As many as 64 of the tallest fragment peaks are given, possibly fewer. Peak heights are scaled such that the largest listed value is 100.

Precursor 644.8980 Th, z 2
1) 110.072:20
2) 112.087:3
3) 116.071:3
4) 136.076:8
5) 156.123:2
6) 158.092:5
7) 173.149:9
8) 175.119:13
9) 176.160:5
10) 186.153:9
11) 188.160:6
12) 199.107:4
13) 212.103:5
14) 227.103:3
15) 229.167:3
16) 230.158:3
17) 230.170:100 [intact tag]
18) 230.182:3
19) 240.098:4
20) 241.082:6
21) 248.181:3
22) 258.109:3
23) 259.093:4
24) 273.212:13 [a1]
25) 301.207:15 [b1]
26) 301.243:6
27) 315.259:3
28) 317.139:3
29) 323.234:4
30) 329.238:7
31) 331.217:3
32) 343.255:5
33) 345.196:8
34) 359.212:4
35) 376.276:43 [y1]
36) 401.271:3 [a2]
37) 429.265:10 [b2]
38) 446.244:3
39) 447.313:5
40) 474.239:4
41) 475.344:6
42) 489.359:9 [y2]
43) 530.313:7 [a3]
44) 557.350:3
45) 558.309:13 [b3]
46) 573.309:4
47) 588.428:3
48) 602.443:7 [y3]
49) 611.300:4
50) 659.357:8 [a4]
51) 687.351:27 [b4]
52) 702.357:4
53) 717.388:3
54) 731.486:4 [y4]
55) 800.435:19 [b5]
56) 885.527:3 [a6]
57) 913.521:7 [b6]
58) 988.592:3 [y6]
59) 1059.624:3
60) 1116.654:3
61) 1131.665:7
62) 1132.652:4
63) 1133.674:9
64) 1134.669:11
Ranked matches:
1. [+229.1629]-AQEELIK[+229.1629] | confident
Monoisotopic mass: 1287.7804 Da

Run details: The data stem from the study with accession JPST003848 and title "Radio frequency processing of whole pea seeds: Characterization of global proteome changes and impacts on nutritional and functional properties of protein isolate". The sample was taken from Lathyrus oleraceus subsp. oleraceus. Experimental condition: material: seed protein isolate. Enzyme used for proteolysis: trypsin. The spectra come from Q Exactive, and fragmentation was by HCD.